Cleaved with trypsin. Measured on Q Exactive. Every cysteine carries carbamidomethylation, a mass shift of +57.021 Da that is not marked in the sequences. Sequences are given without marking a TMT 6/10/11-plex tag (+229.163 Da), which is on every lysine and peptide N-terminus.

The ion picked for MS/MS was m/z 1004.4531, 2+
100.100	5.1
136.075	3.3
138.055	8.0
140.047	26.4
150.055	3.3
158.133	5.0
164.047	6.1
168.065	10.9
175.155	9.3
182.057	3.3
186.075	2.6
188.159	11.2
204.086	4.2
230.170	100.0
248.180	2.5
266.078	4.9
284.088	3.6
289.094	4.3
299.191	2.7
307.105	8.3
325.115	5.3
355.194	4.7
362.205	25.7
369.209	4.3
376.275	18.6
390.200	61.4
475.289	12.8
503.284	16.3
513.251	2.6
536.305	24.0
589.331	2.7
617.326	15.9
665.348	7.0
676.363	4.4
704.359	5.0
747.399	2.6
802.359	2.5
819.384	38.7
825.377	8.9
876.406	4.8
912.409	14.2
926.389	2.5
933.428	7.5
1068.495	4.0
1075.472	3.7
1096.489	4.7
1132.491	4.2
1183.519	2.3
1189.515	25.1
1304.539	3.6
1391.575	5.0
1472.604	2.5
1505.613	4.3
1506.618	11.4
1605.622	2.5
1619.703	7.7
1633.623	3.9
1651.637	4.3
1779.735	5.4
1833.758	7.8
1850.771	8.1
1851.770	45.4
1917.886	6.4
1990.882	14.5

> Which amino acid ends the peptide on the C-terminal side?
K = lysine.

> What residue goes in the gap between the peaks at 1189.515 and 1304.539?
The interval measures 115.024 and matches aspartate (D), residue mass 115.027.

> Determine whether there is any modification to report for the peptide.
The answer is no.

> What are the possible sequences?
CINSDGGYSCECK
Assignment confidence: 0.99
Alternative assignments: none

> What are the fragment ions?
136.075 Y immonium; 230.170 whole tag; 362.205 a1+; 376.275 y1+; 390.200 b1+; 475.289 a2+; 503.284 b2+; 536.305 y2+; 589.331 a3+; 617.326 b3+; 665.348 y3+; 676.363 a4+; 704.359 b4+; 802.359 b5-NH3+; 819.384 b5+; 825.377 y4+; 876.406 b6+; 912.409 y5+; 933.428 b7+; 1068.495 a8+; 1075.472 y6+; 1096.489 b8+; 1132.491 y7+; 1183.519 b9+; 1189.515 y8+; 1304.539 y9+; 1391.575 y10+; 1472.604 b11+; 1505.613 y11+